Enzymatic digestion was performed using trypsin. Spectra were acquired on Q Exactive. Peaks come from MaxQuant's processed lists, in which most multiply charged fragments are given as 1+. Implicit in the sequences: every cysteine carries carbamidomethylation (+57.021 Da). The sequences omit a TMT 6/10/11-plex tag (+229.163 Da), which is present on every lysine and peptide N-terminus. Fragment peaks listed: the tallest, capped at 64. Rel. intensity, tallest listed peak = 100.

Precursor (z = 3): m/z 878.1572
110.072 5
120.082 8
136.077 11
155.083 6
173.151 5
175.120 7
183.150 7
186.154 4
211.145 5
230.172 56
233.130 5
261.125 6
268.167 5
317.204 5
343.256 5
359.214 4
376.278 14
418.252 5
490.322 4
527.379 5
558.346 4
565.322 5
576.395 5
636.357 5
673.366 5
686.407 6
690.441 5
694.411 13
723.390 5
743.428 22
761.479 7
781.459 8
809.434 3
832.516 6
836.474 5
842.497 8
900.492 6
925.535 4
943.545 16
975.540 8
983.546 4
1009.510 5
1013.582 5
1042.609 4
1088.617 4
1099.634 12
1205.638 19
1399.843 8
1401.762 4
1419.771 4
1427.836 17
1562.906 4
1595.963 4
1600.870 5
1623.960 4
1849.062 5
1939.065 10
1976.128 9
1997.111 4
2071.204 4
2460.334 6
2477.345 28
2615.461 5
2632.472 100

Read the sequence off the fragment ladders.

The precursor is at m/z 878.1572, its charge is 3+, and its neutral mass is 2631.450 Da.

y ions, from the C-terminus, starting at water plus a proton (19.018):
y1 376.278: +357.260 = K(+229.16)
y2 490.322: +114.044 = N
y4 694.411: +204.089 = a gap, perhaps F + G
y5 809.434: +115.023 = perhaps D
y7 1009.510: +200.076 = a gap, perhaps A + E
y9 1205.638: +196.128 = a gap, perhaps P + V
y10 1562.906: +357.268 = K(+229.16)
y 1997.111: +434.205 = a stretch that the mass alone does not identify
Intact peptide (MH+) less the final y ion: 635.35 = a stretch that the mass alone does not identify

b ions in order from the N-terminus, measured from a proton (1.007):
b1 317.204: +316.197 = S with the terminal +229.16
b2 418.252: +101.048 = T
b3 565.322: +147.070 = F
b4 636.357: +71.035 = A
b5 723.390: +87.033 = S
b6 836.474: +113.084 = L/I
b7 983.546: +147.072 = F
b9 1427.836: +444.290 = a gap, perhaps K(+229.16) + S
b11 1623.960: +196.124 = a gap, perhaps P + V
b 1939.065: +315.105 = a gap, perhaps E + W

Across the two ladders, b 983.546 to the complement of y 1562.906: 87.01 = S

So far the sequence reads STFASLFSK[196.124 Da][200.076 Da][115.023 Da][204.089 Da]NK, with masses in place of the unread parts. Each L may be isoleucine.

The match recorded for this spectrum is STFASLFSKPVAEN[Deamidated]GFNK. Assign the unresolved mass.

Gap 196.124 -> PV (196.121)
Gap 200.076 -> AE (200.080)
Gap 115.023 -> N[Deamidated] (115.027)
Gap 204.089 -> GF (204.090)
Whole peptide: calculated 2631.452 Da, measured 2631.450.

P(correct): 0.99
What each peak is:
376.28,y_1
490.32,y_2
694.41,y_4
809.43,y_5
1009.51,y_7
1205.64,y_9
1562.91,y_10
1997.11,y_14
317.20,b_1
418.25,b_2
565.32,b_3
636.36,b_4
723.39,b_5
836.47,b_6
983.55,b_7
1427.84,b_9
1623.96,b_11
1939.07,b_14
1399.84,a_9
1595.96,a_11
2632.47,precursor
268.17,int. PVA
120.08,Imm-F
230.17,tag ion